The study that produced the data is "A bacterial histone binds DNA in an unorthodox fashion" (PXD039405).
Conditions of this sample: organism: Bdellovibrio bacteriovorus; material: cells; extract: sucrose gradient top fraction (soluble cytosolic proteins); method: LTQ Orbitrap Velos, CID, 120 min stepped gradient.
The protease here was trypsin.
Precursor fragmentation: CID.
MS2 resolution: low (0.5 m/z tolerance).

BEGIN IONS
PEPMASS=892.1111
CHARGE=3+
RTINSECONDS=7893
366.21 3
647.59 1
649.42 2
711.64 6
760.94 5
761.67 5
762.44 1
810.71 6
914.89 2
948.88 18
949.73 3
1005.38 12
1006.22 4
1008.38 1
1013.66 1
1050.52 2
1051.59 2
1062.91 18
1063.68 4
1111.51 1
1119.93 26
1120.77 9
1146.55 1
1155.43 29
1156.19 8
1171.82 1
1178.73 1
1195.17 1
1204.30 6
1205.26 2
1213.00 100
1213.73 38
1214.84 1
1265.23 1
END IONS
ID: SYDANDLYLVVGADKFEELAQWK (near certain, 99%)
Theoretical neutral mass: 2673.2962 Da
Error: +5.7 ppm
Bond coverage: 8 of 22
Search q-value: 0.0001
Protein: Multifunctional fusion protein (rsfS, Q6MGS6)
Location: 95-117
Measured neutral mass: 2673.311 Da
Residues whose order the peaks leave open: S1-Y2, N5-D6, Y8-L9, G12-K23
Fragment assignments: {"711.64": "y12++", "760.94": "y13++", "810.71": "y14++", "948.88": "y16++", "1005.38": "y17++", "1119.93": "y19++", "1155.43": "y20++", "1213.00": "y21++", "366.21": "b3", "1062.91": "y18++ or b19-H2O++"}